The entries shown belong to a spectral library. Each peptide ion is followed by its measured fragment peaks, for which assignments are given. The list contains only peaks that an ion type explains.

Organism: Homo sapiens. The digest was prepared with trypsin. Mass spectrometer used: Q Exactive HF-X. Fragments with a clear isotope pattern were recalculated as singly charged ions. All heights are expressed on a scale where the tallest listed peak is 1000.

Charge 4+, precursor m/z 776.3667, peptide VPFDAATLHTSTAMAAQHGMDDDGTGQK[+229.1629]
(101.071; 85) [imm Q]
(104.053; 49) [imm M]
(110.072; 1000) [imm H]
(120.081; 180) [imm F]
(159.077; 39) [internal GT]
(169.134; 220) [a(2)]
(173.093; 54) [internal AT]
(187.072; 56) [internal DA]
(195.088; 86) [internal HG]
(197.129; 166) [b(2)]
(217.134; 440) [internal PF-CO]
(221.104; 46) [internal HT-H2O]
(230.171; 410) [cleaved tag]
(239.115; 73) [internal HT]
(244.158; 39) [y(2)-NH3^2+]
(245.129; 112) [internal PF]
(251.151; 57) [internal LH]
(258.110; 58) [internal DAA]
(263.104; 76) [internal FD]
(334.141; 82) [internal FDA]
(352.199; 40) [internal TLH]
(359.158; 40) [internal DAAT]
(360.157; 340) [internal PFD]
(376.277; 440) [y(1)]
(431.194; 90) [internal PFDA]
(487.309; 54) [y(2)-NH3]
(502.232; 60) [internal PFDAA]
(504.336; 116) [y(2)]
(544.331; 46) [y(3)-NH3]
(561.358; 333) [y(3)]
(662.406; 65) [y(4)]
(719.428; 312) [y(5)]
(834.455; 133) [y(6)]
(949.482; 126) [y(7)]
(1064.510; 123) [y(8)]
(1195.551; 80) [y(9)]
(1234.562; 49) [y(10)-H2O]
(1252.571; 298) [y(10)]
(1371.618; 58) [y(11)-H2O]
(1389.632; 321) [y(11)]
(1499.677; 38) [y(12)-H2O]
(1588.729; 54) [y(13)]
(1659.767; 41) [y(14)]
(1790.805; 44) [y(15)]
(2049.927; 51) [y(18)]
(2132.958; 37) [y(19)-H2O]
(2150.969; 90) [y(19)]
(2270.021; 38) [y(20)-H2O]
(2288.032; 66) [y(20)]
Conf.: very strong

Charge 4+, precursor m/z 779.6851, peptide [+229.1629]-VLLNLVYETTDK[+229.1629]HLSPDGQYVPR
(110.071; 141) [imm H]
(136.076; 282) [imm Y]
(175.119; 59) [y(1)]
(185.093; 23) [internal SP]
(213.087; 24) [internal PD]
(228.135; 38) [internal LN]
(230.171; 350) [cleaved tag]
(251.151; 25) [internal HL]
(255.146; 79) [y(2)-NH3]
(265.119; 29) [internal YE-CO]
(272.173; 157) [y(2)]
(293.114; 54) [internal YE]
(301.244; 54) [a(1)]
(329.240; 144) [b(1)]
(349.151; 24) [internal GQY]
(371.241; 27) [y(3)]
(398.168; 26) [internal PDGQ]
(442.324; 265) [b(2)]
(467.330; 23) [internal K[+229.1629]H-CO]
(495.326; 25) [internal K[+229.1629]H]
(534.305; 36) [y(4)]
(555.408; 309) [b(3)]
(641.457; 45) [a(4)]
(669.452; 1000) [b(4)]
(675.389; 25) [internal TTDK[+229.1629]]
(719.386; 420) [y(6)]
(754.541; 68) [a(5)]
(782.536; 555) [b(5)]
(834.413; 53) [y(7)]
(881.605; 215) [b(6)]
(931.466; 260) [y(8)]
(1018.498; 248) [y(9)]
(1044.669; 27) [b(7)]
(1131.583; 106) [y(10)]
(1268.641; 66) [y(11)]
(1625.901; 214) [y(12)]
(1740.928; 30) [y(13)]
(1841.977; 55) [y(14)]
(1848.090; 56) [b(12)]
(1943.025; 112) [y(15)]
(1957.158; 32) [a(13)]
(1985.149; 32) [b(13)]
(2054.054; 25) [y(16)-H2O]
(2072.067; 84) [y(16)]
(2217.117; 31) [y(17)-H2O]
(2235.130; 239) [y(17)]
(2334.203; 31) [y(18)]
Conf.: very strong

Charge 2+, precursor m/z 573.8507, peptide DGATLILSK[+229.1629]
(173.056; 193) [b(2)]
(230.171; 1000) [cleaved tag]
(244.094; 173) [b(3)]
(327.131; 383) [b(4)-H2O]
(345.141; 147) [b(4)]
(376.277; 651) [y(1)]
(440.215; 142) [b(5)-H2O]
(463.309; 489) [y(2)]
(576.394; 564) [y(3)]
(689.478; 254) [y(4)]
Conf.: very strong

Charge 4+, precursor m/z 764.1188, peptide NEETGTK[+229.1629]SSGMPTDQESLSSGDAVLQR
(101.071; 128) [imm Q]
(102.055; 303) [imm E]
(112.087; 160) [imm R-NH3]
(171.113; 119) [internal AV]
(173.129; 165) [internal SL-CO]
(175.120; 552) [y(1)]
(199.108; 145) [internal PT]
(201.124; 81) [internal SL]
(216.099; 305) [a(2)]
(226.083; 170) [b(2)-H2O]
(227.067; 106) [b(2)-NH3]
(230.171; 828) [cleaved tag]
(242.151; 83) [internal LQ]
(244.094; 644) [b(2)]
(258.109; 101) [internal QE]
(260.088; 87) [internal SGD]
(286.152; 151) [y(2)-NH3]
(296.126; 191) [internal PTD-H2O]
(303.179; 177) [y(2)]
(314.136; 379) [internal PTD]
(345.142; 83) [a(3)]
(356.110; 109) [b(3)-NH3]
(373.136; 263) [b(3)]
(399.237; 118) [y(3)-NH3]
(416.263; 361) [y(3)]
(442.195; 299) [internal PTDQ]
(515.332; 279) [y(4)]
(571.237; 183) [internal PTDQE]
(586.369; 693) [y(5)]
(658.269; 79) [internal PTDQES]
(701.396; 191) [y(6)]
(758.419; 588) [y(7)]
(827.439; 90) [y(8)-H2O]
(845.452; 555) [y(8)]
(932.483; 1000) [y(9)]
(1045.568; 151) [y(10)]
(1132.600; 215) [y(11)]
(1202.583; 93) [b(10)-H2O]
(1220.598; 139) [b(10)]
(1323.642; 94) [a(11)]
(1351.641; 366) [b(11)]
Conf.: very strong

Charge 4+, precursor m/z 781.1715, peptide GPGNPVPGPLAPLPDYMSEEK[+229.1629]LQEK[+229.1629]
(136.076; 388) [imm Y]
(230.171; 1000) [cleaved tag]
(326.147; 152) [b(4)]
(366.178; 415) [internal PGNP]
(376.151; 224) [internal PDY]
(376.277; 451) [y(1)]
(436.257; 195) [internal PGPLA]
(505.242; 177) [b(6)-NH3]
(505.319; 171) [y(2)]
(633.380; 142) [y(3)]
(676.344; 261) [b(8)]
(957.518; 240) [b(11)]
(1232.765; 163) [y(6)]
(1448.841; 469) [y(8)]
(1579.884; 232) [y(9)]
(1742.946; 312) [y(10)]
(1857.966; 147) [y(11)]
(1955.027; 745) [y(12)]
Conf.: very strong

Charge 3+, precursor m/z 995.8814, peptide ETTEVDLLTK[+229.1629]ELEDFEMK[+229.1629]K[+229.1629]
(102.055; 99) [a(1)]
(120.081; 126) [imm F]
(203.103; 111) [a(2)]
(213.088; 201) [b(2)-H2O]
(230.171; 1000) [cleaved tag]
(231.098; 210) [b(2)]
(314.136; 253) [b(3)-H2O]
(376.277; 386) [y(1)]
(443.179; 90) [b(4)-H2O]
(461.190; 63) [b(4)]
(864.577; 127) [y(3)]
(1140.690; 339) [y(5)]
(1255.716; 93) [y(6)]
(1384.760; 50) [y(7)]
(1497.844; 63) [y(8)]
(1626.883; 45) [y(9)]
(1984.148; 56) [y(10)]
(2085.196; 164) [y(11)]
(2198.284; 127) [y(12)]
(2311.366; 248) [y(13)]
(2426.391; 139) [y(14)]
(2525.456; 85) [y(15)]
(2755.552; 73) [y(17)]
(2985.646; 161) [precursor]
Conf.: very strong